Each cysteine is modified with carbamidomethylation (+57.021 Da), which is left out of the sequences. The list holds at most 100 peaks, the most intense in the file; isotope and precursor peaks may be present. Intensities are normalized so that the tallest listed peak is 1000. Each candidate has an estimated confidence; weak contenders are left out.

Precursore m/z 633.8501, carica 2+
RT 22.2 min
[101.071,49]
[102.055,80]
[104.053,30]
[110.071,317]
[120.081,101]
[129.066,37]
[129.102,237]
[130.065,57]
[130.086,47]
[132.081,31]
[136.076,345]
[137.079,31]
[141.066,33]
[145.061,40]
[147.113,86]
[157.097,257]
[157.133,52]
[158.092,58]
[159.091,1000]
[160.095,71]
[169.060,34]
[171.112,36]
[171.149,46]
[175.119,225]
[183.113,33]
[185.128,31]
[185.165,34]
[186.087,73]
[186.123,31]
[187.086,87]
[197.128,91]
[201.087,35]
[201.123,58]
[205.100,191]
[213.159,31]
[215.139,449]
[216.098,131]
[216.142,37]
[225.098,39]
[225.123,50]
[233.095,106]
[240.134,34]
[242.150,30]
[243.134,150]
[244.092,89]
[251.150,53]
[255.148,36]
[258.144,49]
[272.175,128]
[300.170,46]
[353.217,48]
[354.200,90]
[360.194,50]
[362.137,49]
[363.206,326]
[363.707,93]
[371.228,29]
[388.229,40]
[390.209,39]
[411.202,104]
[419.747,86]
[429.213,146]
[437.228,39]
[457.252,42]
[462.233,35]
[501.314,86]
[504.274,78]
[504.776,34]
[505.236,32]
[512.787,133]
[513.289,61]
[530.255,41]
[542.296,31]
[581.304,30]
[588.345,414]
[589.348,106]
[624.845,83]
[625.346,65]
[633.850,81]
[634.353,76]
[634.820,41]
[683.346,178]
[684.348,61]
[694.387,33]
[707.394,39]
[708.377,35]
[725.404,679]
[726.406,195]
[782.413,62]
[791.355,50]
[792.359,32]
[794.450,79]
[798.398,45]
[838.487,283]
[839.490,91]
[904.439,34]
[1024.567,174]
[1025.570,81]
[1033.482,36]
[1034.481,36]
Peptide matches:
#1 EIWLHSLNVR	almost certain, 99%
PTMs: none
Formula: C58H91N17O15
Monoisotopic mass: 1265.6881 Da
Mass error: -1.9 ppm
Backbone bonds with an ion: 7 of 9
From protein: CRISPR-associated RAMP protein Csx10 (Cthe_2053, A3DH31)
Organism: Acetivibrio thermocellus
Observed mass: 1265.686 Da
Residues the ladder does not order: E1-I2, N8-V9
Assignments: a1 at 102.06 | H immonium at 110.07 | y1-NH3 at 158.09 | W immonium at 159.09 | W immonium 13C at 160.10 | y1 at 175.12 | internal SL-H2O at 183.11 | internal SL at 201.12 | a2 at 215.14 | a2 13C at 216.14 | internal HS at 225.10 | b2-H2O at 225.12 | b2 at 243.13 | internal LH at 251.15 | internal IW-CO at 272.18 | internal IW at 300.17 | y6-H2O++ at 354.20 | y6++ at 363.21 | y6++ 13C at 363.71 | y3 at 388.23 | b3-H2O at 411.20 | y7++ at 419.75 | b3 at 429.21 | internal WLH at 437.23 | y4 at 501.31 | y8-NH3++ at 504.27 | y8-NH3++ 13C at 504.78 | y8++ at 512.79 | y8++ 13C at 513.29 | b4 at 542.30 | y5 at 588.35 | y5 13C at 589.35 | precursor-H2O++ at 624.85 | precursor-H2O++ 13C at 625.35 | precursor++ at 633.85 | precursor++ 13C at 634.35 | y6-H2O at 707.39 | y6-NH3 at 708.38 | y6 at 725.40 | y6 13C at 726.41 | y7 at 838.49 | y7 13C at 839.49 | y8 at 1024.57 | y8 13C at 1025.57

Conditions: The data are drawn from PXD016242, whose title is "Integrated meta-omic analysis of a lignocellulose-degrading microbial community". The sample: organism: SEM1b microbial consortium (Ruminiclostridium thermocellum, Coprothermobacter proteolyticus, Methanothermobacter thermautotrophicus and others); material: cells from culture; medium: spruce cellulose medium; time: 13 h. Digestion of the proteins employed trypsin. Note that the data were acquired on Q Exactive with HCD fragmentation.